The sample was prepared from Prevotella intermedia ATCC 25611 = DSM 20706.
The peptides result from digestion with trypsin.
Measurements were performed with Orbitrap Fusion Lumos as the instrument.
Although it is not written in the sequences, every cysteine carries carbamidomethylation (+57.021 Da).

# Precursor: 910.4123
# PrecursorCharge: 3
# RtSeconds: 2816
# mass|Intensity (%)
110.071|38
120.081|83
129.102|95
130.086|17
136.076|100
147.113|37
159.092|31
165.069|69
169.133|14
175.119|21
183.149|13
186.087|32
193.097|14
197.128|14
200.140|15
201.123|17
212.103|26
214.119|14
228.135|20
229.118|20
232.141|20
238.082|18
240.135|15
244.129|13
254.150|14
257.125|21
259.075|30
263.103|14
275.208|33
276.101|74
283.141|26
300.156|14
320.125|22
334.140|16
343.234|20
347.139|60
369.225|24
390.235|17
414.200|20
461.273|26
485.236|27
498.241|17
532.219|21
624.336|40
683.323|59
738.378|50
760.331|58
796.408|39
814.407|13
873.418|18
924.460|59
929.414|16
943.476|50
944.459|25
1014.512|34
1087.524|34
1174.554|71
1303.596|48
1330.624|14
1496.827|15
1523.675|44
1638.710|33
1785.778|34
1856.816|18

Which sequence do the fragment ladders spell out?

Precursor m/z = 910.4123, charge = 3+, neutral mass = 2728.215 Da.

y ions, from the C-terminus, starting at water plus a proton (19.018):
y1 147.113: +128.095 = K
y2 275.208: +128.095 = K
y3 390.235: +115.027 = D
y4 461.273: +71.038 = A
y5 624.336: +163.063 = Y
y6 738.378: +114.042 = N
y7 924.460: +186.082 = W
y8 1087.524: +163.064 = Y
y9 1174.554: +87.030 = S
y10 1303.596: +129.042 = E
y12 1523.675: +220.079 = a gap that fits G + Y (order open)
y13 1638.710: +115.035 = D
y14 1785.778: +147.068 = F
y15 1856.816: +71.038 = A
Between the last y ion and the whole peptide (MH+): 872.41 = an unread stretch

b ions: N-terminus first, starting mass one proton (1.007):
b2 276.101: +275.094 = a gap that fits M(+15.99) + Q (order open)
b3 347.139: +71.038 = A
b5 532.219: +185.080 = a gap that fits A + N, or G + Q (order open)
b7 760.331: +228.112 = a gap that fits D + L/I, or E + V, or M + P (order open)
b8 873.418: +113.087 = L/I
b9 944.459: +71.041 = A

That gives [275.094]A[185.080][228.112]LAFD[220.079]ESYWNYADKK; these steps do not settle the rest. Any L could be I.

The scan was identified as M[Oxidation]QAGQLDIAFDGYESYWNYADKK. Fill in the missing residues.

The gap of 275.094 is M[Oxidation]Q, calculated 275.094.
The gap of 185.080 is GQ, calculated 185.080.
The gap of 228.112 is LD, calculated 228.111.
The gap of 220.079 is GY, calculated 220.085.
The whole peptide comes to 2728.212 Da, against 2728.215 measured.

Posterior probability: 99%
Peak annotations: 120.081: immonium F | 129.102: y1-H2O | 130.086: y1-NH3 | 136.076: immonium Y | 147.113: y1 | 159.092: immonium W | 186.087: internal GQ | 201.123: internal LD-CO | 212.103: b2-CH4SO | 229.118: internal LD | 244.129: internal DK | 257.125: internal QAG | 259.075: b2-NH3 | 263.103: internal FD | 275.208: y2 | 276.101: b2 | 283.141: b3-CH4SO | 300.156: internal DIA | 320.125: internal FDG | 334.140: internal AFD | 347.139: b3 | 390.235: y3 | 414.200: internal GQLD | 461.273: y4 | 532.219: b5 | 624.336: y5 | 738.378: y6 | 760.331: b7 | 873.418: b8 | 924.460: y7 | 944.459: b9 | 1087.524: y8 | 1174.554: y9 | 1303.596: y10 | 1523.675: y12 | 1638.710: y13 | 1785.778: y14 | 1856.816: y15